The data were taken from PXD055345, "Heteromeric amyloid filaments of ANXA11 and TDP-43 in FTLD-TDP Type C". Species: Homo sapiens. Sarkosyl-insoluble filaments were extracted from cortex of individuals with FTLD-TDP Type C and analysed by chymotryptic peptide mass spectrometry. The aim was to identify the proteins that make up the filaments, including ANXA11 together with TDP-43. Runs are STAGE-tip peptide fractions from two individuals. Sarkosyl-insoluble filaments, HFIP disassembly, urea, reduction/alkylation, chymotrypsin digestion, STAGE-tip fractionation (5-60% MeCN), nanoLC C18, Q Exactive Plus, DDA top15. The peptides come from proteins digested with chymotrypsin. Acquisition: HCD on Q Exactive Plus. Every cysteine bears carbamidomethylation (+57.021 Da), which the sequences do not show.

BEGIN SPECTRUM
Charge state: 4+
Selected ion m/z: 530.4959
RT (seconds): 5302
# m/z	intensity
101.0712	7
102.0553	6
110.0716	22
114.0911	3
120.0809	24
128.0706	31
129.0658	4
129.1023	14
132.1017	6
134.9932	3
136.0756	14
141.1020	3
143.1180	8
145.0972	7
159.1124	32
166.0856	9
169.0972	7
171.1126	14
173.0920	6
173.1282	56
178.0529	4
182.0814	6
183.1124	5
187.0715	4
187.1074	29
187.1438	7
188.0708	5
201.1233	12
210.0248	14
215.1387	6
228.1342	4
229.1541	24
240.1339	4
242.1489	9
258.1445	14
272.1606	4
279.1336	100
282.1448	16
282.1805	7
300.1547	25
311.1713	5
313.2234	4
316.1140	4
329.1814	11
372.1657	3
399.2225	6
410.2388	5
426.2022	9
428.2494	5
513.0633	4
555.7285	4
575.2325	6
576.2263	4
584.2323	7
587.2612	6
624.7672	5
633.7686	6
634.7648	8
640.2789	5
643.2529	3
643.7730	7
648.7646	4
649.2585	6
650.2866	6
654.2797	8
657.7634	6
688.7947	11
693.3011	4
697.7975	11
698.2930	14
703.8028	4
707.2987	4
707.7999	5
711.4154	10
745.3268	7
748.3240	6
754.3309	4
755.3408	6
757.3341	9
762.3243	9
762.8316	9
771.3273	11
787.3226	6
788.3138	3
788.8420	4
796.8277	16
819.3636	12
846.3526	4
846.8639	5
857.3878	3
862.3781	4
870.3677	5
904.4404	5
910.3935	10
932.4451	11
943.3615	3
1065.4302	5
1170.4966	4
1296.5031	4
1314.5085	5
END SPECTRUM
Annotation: 182.0814 (y1 +Y), 279.1336 (y2 +P), 426.2022 (y3 +F), 650.2866 (y5 +HS), 1065.4302 (y8 +N(+0.98)YH), 703.8028 (y11^2 +GFH), 796.8277 (y13^2 +GE), 846.3526 (y14^2 +V), 910.3935 (y16^2 +GA), 187.1074 (b2 +VS), 428.2494 (b5 +LGA), 788.3138 (y13-17^2), 169.0972 (b2-18), 282.1805 (b3-18), 410.2388 (b5-18), 159.1124 (a2), 228.1342 (int. GAV), 240.1339 (int. SLG-18), 242.1489 (int. LGA), 258.1445 (int. SLG), 329.1814 (int. SLGA), 372.1657 (int. HSF), 102.0553 (imm E), 110.0716 (imm H), 120.0809 (imm F), 136.0756 (imm Y)
Candidate: VSLGAVGEGFHN(+0.98)YHHSFPY
Confidence: 95%
Modifications: deamidation on N12
Formula: C99H131N25O28
Monoisotopic mass: 2117.9595 Da
Mass error: -2.4 ppm
Protein's organism: Homo sapiens
Precursor neutral mass: 2117.954 Da